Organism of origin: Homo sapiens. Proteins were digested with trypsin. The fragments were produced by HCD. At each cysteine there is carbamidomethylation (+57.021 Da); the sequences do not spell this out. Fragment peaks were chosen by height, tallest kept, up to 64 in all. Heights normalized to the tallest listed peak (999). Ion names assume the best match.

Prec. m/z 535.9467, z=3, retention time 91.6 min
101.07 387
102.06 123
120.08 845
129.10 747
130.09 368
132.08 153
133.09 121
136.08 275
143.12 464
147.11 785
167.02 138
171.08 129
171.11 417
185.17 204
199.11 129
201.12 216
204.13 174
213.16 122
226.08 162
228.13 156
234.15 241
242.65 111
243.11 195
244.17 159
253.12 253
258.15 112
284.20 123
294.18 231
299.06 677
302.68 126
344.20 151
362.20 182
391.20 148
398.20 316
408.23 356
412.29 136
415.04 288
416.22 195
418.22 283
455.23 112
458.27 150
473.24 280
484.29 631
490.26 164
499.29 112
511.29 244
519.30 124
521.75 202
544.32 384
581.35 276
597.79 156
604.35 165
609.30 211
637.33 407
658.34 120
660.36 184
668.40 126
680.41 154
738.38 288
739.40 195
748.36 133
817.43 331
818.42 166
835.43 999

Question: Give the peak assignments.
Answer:
ion	m/z
y1	147.11
y2	234.15
y3	362.20
y4	490.26
y5	637.33
y6	738.38
y7	835.43
y7(2+)	418.22
b2	171.11
b5	416.22
y1-H2O	129.10
y1-NH3	130.09
y3-H2O	344.20
y4-NH3	473.24
y7-H2O	817.43
b5-H2O	398.20
b6-H2O	511.29
a2	143.12
a3	244.17
internal-PT	199.11
internal-LN	228.13
internal-NQ	243.11
internal-SGL	258.15
immonium Q	101.07
immonium F	120.08

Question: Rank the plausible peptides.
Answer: LGTSGLNQPTFQQSK
Conf.: near certain

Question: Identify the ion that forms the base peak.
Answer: Assignment for m/z 835.43: y7, i.e. the last 7 residues (PTFQQSK), charge 1+.

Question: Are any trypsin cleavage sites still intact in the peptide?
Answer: No missed sites.

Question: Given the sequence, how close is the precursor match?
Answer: The expected m/z is 535.9459, making the error +1.5 ppm.